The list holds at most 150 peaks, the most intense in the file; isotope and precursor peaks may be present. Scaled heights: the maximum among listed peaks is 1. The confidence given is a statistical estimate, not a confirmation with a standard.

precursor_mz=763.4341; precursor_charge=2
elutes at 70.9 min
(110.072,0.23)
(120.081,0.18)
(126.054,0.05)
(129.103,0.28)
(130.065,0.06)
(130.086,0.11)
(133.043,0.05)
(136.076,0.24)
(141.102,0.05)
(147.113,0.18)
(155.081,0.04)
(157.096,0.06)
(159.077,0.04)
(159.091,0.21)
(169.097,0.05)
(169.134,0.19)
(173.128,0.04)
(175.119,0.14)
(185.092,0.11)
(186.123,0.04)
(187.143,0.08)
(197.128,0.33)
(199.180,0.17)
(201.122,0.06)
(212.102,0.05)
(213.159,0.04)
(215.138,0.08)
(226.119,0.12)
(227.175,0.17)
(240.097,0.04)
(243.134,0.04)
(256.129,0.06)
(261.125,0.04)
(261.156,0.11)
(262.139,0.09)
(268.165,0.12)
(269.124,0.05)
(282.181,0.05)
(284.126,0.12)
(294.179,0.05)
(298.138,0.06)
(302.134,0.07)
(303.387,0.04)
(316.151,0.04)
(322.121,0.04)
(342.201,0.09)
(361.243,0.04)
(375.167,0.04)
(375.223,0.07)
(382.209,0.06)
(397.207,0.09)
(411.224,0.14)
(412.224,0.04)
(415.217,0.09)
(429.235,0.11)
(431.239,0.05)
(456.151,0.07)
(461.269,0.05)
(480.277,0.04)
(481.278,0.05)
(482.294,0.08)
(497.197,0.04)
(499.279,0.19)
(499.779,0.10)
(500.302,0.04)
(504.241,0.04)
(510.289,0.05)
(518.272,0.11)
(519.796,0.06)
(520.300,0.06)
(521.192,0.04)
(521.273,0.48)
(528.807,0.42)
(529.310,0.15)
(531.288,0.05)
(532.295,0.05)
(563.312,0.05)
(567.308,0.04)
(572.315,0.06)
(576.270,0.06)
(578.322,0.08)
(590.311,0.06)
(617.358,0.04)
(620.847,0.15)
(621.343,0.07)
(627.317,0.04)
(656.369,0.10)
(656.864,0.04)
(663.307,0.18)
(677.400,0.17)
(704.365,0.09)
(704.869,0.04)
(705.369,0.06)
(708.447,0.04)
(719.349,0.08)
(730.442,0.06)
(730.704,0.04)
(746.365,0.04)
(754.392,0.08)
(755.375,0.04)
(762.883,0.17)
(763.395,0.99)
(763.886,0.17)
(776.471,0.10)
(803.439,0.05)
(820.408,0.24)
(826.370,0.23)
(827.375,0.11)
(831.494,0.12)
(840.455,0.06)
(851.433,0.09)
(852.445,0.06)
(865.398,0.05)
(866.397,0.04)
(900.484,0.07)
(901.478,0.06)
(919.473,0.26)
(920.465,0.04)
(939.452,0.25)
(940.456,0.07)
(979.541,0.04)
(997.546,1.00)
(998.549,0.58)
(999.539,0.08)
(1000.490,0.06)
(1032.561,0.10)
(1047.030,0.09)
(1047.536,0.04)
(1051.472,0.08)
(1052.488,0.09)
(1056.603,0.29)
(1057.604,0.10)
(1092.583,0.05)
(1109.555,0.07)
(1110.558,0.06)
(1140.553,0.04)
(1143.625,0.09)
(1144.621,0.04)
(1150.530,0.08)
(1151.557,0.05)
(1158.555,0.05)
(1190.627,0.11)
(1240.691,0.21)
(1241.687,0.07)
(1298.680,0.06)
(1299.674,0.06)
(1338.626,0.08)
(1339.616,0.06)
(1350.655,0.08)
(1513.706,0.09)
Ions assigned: 147.11 y1 | 361.24 y3 | 617.36 y5 | 730.44 y6 | 831.49 y7 | 480.28 y8(2+) | 1056.60 y9 | 528.81 y9(2+) | 1143.63 y10 | 572.32 y10(2+) | 1240.69 y11 | 620.85 y11(2+) | 656.37 y12(2+) | 215.14 b2 | 567.31 b6 | 129.10 y1-18 | 130.09 y1-17 | 519.80 y9-18(2+) | 563.31 y10-18(2+) | 197.13 b2-18 | 268.17 b3-18 | 187.14 a2 | 256.13 int(APS) | 520.30 y9-18(2+) iso1 | 529.31 y9(2+) iso1 | 621.34 y11(2+) iso1 | 1057.60 y9 iso1 | 1144.62 y10 iso1 | 1241.69 y11 iso1
Ranking:
1. LTAPSPQTIQQTLK (secure, 99%)
Molecular formula: C67H116N18O22
Theoretical neutral mass: 1524.8512 Da
Precursor mass error: +1.6 ppm
Share of listed intensity explained: 22%
Bonds covered: 10 of 13
Observed mass: 1524.854 Da

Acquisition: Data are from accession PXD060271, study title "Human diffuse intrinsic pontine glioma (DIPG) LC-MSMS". This one is from Homo sapiens. Digestion enzyme: trypsin. MS instrument: Q Exactive HF | fragmentation: HCD.